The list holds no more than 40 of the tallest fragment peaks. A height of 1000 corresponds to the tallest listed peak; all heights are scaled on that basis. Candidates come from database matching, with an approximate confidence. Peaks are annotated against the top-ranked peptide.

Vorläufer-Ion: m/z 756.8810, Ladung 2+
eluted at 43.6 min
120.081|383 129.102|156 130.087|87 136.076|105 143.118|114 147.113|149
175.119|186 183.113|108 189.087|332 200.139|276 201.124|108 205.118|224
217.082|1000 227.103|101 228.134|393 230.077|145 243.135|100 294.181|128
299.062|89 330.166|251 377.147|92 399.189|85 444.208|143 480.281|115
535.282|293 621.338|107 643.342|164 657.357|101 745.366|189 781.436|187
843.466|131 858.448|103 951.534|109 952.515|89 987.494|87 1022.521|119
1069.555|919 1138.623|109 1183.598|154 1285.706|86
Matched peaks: Imm-F at 120.081, y1-H2O at 129.102, y1-NH3 at 130.087, Imm-Y at 136.076, y1 at 147.113, int(SI-H2O) at 183.113, a2 at 189.087, int(LN-CO) at 200.139, int(SI) at 201.124, b2 at 217.082, int(PE) at 227.103, int(LN) at 228.134, int(EL) at 243.135, y2 at 294.181, b3 at 330.166, b4 at 444.208, y4 at 480.281, y9 2+ at 535.282, y5 at 643.342, y7 at 843.466, y9 at 1069.555, y10 at 1183.598
Putative IDs:
1) SELNPESIYSVFK - almost certain
PTMs: none; Calculated mass: 1511.7508 Da; Explained intensity: 72%; Cleavages seen: 8 of 12; From protein: Superkiller complex protein 3 (SKIC3, Q6PGP7); Organism: Homo sapiens; Measured neutral mass: 1511.747 Da; Order not fixed by the main ion series: S1-E2, P5-E6, S7-I8, S10-V11

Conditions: The sample under study is from Homo sapiens. Note that fragmentation was by HCD.